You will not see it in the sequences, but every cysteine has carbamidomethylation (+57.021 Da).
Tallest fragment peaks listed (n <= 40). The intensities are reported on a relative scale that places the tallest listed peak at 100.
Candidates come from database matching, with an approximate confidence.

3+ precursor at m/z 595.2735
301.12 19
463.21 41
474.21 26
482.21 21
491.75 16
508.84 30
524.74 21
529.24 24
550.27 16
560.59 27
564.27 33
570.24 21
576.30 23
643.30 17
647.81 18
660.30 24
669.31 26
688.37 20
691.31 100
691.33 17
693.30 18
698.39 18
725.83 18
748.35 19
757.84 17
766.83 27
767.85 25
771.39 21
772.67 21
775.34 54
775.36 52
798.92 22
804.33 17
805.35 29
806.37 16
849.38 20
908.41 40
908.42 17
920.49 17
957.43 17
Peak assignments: 301.12 int GQD | 463.21 y4 | 474.21 b9-H2O 2+ | 482.21 y9 2+ | 576.30 y5 | 691.31 y6 | 725.83 y13 2+ | 766.83 y14-NH3 2+ | 775.36 y14 2+ | 805.35 b15 2+ | 908.41 b8
Top candidate: SFVDRESSGQDLACGR
Confidence: very high
Mods: only the fixed ones; Mass error: +1.8 ppm; Bonds covered: 8 of 15; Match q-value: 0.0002; From protein: Metalloprotease TldD/E C-terminal domain-containing protein (NEF87_003203, A0ABY6HTS7); Residues: 177-192; Organism: Candidatus Lokiarchaeum; Precursor neutral mass: 1782.799 Da; Order taken from the database: S1-F2, D4-S7, G9-Q10, A13-G15

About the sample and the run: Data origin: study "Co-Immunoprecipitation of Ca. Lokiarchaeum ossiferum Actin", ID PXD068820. The origin of the sample is Candidatus Lokiarchaeum ossiferum. Experimental condition: material: formaldehyde-crosslinked cell lysate; treatment: IgG beads (control); extract: immunoprecipitation, on-bead digest. Protein digestion was performed with trypsin. Spectra from timsTOF HT.